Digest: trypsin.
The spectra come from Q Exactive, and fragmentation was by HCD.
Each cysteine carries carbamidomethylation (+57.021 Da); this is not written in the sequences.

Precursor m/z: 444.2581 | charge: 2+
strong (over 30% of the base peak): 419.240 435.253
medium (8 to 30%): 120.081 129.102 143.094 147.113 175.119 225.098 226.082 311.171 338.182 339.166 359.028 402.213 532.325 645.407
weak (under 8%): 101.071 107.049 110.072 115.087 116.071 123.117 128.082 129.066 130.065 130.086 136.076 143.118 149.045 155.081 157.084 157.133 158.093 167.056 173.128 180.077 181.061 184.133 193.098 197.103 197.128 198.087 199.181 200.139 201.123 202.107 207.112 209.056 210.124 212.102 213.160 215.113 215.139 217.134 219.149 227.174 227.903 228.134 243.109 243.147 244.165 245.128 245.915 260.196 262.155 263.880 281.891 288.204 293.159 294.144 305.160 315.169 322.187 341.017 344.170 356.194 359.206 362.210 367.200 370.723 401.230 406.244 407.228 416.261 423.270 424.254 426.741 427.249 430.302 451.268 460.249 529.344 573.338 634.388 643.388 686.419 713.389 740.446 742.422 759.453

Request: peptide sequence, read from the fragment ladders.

At charge 2+, a precursor m/z of 444.2581 gives a neutral mass of 886.502 Da.

y ladder, read from the C-terminal end, beginning with water plus a proton (19.018):
y1 175.119: +156.101 = R
y2 322.187: +147.068 = F
y3 419.240: +97.053 = P
y4 532.325: +113.085 = L/I
y5 645.407: +113.082 = L/I
y6 759.453: +114.046 = N
Difference between MH+ and the last y ion: 128.06 = Q

The b-ion series, read from the N-terminus, with a start of 1.007 (one proton):
b2 243.109: +242.102 = a gap that fits N + Q (order open)
b3 356.194: +113.085 = L/I

The matched peptide reads QNLIPFR and has a calculated mass of 886.502 Da. The steps do not tell L from I, so the letters chosen there are not shown by the ladders.

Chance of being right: 99%
Peaks accounted for:
175.119	y1
322.187	y2
419.240	y3
532.325	y4
645.407	y5
759.453	y6
243.109	b2
356.194	b3
158.093	y1-17
305.160	y2-17
401.230	y3-18
402.213	y3-17
742.422	y6-17
225.098	b2-18
226.082	b2-17
338.182	b3-18
339.166	b3-17
451.268	b4-18
101.071	a1
215.113	a2
435.253	parent-18(2+)
199.181	internal LI-28
200.139	internal NL-28
217.134	internal PF-28
227.174	internal LI
228.134	internal NL
245.128	internal PF
120.081	F immonium